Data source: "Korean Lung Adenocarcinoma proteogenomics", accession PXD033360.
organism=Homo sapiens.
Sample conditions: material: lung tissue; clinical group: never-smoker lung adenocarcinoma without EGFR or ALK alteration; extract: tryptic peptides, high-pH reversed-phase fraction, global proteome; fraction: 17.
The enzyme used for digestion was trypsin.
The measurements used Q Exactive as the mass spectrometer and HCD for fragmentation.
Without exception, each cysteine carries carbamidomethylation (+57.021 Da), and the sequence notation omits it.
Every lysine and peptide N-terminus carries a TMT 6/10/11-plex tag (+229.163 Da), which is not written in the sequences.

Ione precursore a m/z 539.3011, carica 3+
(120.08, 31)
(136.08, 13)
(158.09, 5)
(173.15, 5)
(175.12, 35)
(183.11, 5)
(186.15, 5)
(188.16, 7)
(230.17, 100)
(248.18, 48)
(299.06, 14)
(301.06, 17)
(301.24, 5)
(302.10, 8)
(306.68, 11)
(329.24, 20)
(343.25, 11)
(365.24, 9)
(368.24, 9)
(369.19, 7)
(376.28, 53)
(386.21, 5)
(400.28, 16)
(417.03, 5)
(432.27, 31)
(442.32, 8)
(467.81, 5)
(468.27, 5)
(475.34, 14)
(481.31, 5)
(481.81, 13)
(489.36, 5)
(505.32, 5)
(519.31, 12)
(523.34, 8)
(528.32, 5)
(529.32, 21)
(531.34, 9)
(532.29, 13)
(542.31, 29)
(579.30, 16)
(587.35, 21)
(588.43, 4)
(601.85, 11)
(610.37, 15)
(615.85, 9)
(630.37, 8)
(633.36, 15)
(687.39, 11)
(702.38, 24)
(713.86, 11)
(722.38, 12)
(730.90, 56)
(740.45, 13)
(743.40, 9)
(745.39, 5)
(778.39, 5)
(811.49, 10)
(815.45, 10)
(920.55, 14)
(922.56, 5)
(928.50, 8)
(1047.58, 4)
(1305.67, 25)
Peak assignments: 158.09 y1-NH3; 175.12 y1; 230.17 whole tag; 301.24 a1; 329.24 b1; 400.28 b2; 529.32 b3; 587.35 y5; 630.37 b4; 687.39 b5; 702.38 y6; 815.45 b6
Putative peptide: VAETGQVDGELIR
Confidence: 0.99
Mods: only the fixed ones; Formula: C66[13C]4H119N18[15N]O24; Monoisotopic mass: 1614.8780 Da; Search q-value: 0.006; Protein: Microtubule cross-linking factor 1 (MTCL1, Q9Y4B5); Position in protein: 407-419; Protein's organism: Homo sapiens; Precursor neutral mass: 1614.881 Da; Residues the ladder does not order: G9-I12